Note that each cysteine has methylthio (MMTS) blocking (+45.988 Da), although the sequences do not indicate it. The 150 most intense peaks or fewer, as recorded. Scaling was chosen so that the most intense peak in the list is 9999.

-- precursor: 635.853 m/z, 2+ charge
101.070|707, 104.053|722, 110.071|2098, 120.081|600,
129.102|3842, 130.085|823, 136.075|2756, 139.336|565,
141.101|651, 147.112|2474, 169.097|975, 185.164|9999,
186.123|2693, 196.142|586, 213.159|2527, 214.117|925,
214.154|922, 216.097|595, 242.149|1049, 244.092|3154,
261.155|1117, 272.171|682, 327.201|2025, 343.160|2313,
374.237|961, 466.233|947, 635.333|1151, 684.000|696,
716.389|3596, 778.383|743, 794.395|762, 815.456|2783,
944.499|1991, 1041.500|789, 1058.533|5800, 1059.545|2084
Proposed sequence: LVNEVENVLNK (99%)
Chemical formula: C55H95N15O19; Explained intensity: 74%; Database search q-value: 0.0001; Taxon: Saccharomyces cerevisiae; Observed mass: 1269.691 Da; Order not shown by the fragments: L1-V2, E6-V8
Fragment matches:
- a2, 185.164
- y9, 1058.533
- y1-18, 129.102
- y6, 716.389
- int. NE, 244.092
- y7, 815.456
- int. VN-28, 186.123
- b2, 213.159
- y1, 147.112
- int. VNE, 343.160
- y9 13C, 1059.545
- b3, 327.201
- y8, 944.499
- y2, 261.155
- y3, 374.237
- int. VN, 214.117
- y1-17, 130.085
- int. NE-28, 216.097

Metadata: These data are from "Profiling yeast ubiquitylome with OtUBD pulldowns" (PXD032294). The biological material was derived from Saccharomyces cerevisiae. Recorded for this sample: material: whole cell lysate, affinity pulldown eluate; medium: YPD; time: mid-exponential phase. Digestion was done with trypsin. These spectra were measured on Q Exactive.